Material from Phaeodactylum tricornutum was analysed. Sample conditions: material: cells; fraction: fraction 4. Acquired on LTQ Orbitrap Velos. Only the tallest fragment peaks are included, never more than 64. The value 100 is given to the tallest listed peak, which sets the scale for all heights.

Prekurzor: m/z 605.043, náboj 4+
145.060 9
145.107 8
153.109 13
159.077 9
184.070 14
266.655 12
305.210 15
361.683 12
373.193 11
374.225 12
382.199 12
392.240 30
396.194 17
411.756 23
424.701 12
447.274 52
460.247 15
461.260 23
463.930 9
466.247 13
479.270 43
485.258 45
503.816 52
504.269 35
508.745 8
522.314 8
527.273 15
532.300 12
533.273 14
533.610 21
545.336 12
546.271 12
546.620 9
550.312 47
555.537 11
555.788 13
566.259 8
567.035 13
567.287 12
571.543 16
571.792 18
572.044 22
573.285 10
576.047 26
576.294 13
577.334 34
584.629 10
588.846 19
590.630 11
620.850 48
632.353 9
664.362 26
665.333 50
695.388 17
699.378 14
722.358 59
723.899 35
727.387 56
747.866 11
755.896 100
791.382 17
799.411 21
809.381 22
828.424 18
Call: [iTRAQ8plex]-SSADGSGGS[Phospho]SSM[Oxidation]LASGAK[iTRAQ8plex]R
Chance of being right: 70%
Competing matches: [iTRAQ8plex]-SSADGSGGSS[Phospho]SM[Oxidation]LASGAK[iTRAQ8plex]R (prob. 20%); [iTRAQ8plex]-SSADGSGGSSS[Phospho]M[Oxidation]LASGAK[iTRAQ8plex]R (prob. 5%)
Annotated peaks (best match): 145.06 (GS internal) | 159.08 (SA internal) | 305.21 (cleaved tag) | 392.24 (b1) | 411.76 (y5 2+) | 447.27 (y6 2+) | 461.26 (b2-H2O) | 479.27 (b2) | 503.82 (y7 2+) | 522.31 (a3) | 532.30 (b3-H2O) | 545.34 (y8-CH4SO 2+) | 550.31 (b3) | 577.33 (y8 2+) | 588.85 (y9-CH4SO 2+) | 620.85 (y9 2+) | 664.36 (y10 2+) | 665.33 (b4) | 722.36 (b5) | 727.39 (y12-H3PO4 2+) | 747.87 (y11 2+) | 755.90 (y13-H3PO4 2+) | 791.38 (b6-H2O) | 799.41 (y14-H3PO4 2+) | 809.38 (b6)